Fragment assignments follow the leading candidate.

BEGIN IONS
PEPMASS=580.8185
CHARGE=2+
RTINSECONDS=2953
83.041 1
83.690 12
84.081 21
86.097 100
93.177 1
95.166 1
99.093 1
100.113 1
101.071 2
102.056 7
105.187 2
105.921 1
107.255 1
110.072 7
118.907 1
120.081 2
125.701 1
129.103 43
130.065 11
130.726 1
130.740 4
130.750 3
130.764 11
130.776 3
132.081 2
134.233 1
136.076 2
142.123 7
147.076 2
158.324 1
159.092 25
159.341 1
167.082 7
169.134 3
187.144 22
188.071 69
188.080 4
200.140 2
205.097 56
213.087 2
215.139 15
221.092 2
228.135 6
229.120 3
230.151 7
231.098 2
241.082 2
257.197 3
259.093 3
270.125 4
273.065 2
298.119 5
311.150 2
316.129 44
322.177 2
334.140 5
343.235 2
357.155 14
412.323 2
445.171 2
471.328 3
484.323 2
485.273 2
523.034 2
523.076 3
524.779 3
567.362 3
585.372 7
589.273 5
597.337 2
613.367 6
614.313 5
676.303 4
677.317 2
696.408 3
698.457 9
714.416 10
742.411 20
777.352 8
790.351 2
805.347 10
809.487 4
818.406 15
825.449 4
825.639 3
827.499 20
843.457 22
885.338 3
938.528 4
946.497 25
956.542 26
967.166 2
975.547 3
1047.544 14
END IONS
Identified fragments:
86.10,L/I immonium
205.10,y(1)
316.13,y(2)-H2O
956.54,b(8)
946.50,y(7)
159.09,W immonium
187.14,a(2)
84.08,K-NH3 immonium
827.50,b(7)
215.14,b(2)
818.41,y(6)
1047.54,y(8)
698.46,b(6)
102.06,E immonium
230.15,internal TK
585.37,b(5)
228.14,internal NI
334.14,y(2)
809.49,b(7)-H2O
938.53,b(8)-H2O
471.33,b(4)
259.09,internal EE
257.20,internal KK
567.36,b(5)-H2O
484.32,internal KKNI
485.27,internal KNIE
445.17,y(3)-H2O
200.14,internal NI-CO
343.24,b(3)
241.08,internal EE-H2O
231.10,internal EE-CO
Suggested sequence: ITKKNIEEW - very high, 99%
Modified residues: none; Error: -1.1 ppm; Backbone bonds with an ion: 8 of 8; Protein: DNA (cytosine-5)-methyltransferase 3B (DNMT3B, Q9UBC3); Protein positions: 631-639; Order not fixed by the main ion series: none

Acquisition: The origin of the sample is Homo sapiens. The sample: material: leukemic blasts; clinical group: acute myeloid leukemia; extract: MHC class I peptides. Data were acquired on peptides that had not been treated with a protease. Acquisition was done on Q Exactive HF.